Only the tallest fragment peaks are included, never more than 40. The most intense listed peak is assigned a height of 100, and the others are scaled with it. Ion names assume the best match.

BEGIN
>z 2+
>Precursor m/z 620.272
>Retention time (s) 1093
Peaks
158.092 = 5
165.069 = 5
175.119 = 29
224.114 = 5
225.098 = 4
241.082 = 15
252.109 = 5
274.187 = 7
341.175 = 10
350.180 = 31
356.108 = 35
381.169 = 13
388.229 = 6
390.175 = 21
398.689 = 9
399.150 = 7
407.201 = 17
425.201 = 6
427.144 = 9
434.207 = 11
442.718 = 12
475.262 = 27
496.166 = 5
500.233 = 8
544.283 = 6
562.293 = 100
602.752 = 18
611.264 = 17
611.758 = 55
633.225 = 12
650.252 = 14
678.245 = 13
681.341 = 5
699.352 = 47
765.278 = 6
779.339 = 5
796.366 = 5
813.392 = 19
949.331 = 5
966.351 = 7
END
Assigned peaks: 158.092: y(1)-NH3, 175.119: y(1), 224.114: internal NH-CO, 225.098: internal HS, 241.082: b(2), 252.109: internal NH, 274.187: y(2), 341.175: y(6)-H2O(2+), 350.180: y(6)(2+), 356.108: b(3), 388.229: y(3), 398.689: y(7)-NH3(2+), 399.150: a(4), 407.201: y(7)(2+), 427.144: b(4), 434.207: y(8)-NH3(2+), 442.718: y(8)(2+), 475.262: y(4), 500.233: y(9)(2+), 544.283: y(5)-H2O, 562.293: y(5), 611.264: p-H2O(2+), 611.758: p-NH3(2+), 650.252: a(6), 678.245: b(6), 681.341: y(6)-H2O, 699.352: y(6), 765.278: b(7), 796.366: y(7)-NH3, 813.392: y(7), 949.331: b(9)-NH3, 966.351: b(9)
Proposed peptide: [Gln->pyro-Glu]-QEDANHSSNVR
Chance of being right: 0.99
Formula: C48H74N18O21 | Share of listed intensity explained: 87% | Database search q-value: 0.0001 | From protein: Uncharacterized protein (AXG93_223s1080, A0A176W730) | Position in protein: 130-140 | Protein's organism: Marchantia polymorpha

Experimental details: Species: Marchantia polymorpha. The protein sample was treated with trypsin for digestion. Setup: Orbitrap Exploris 480, HCD.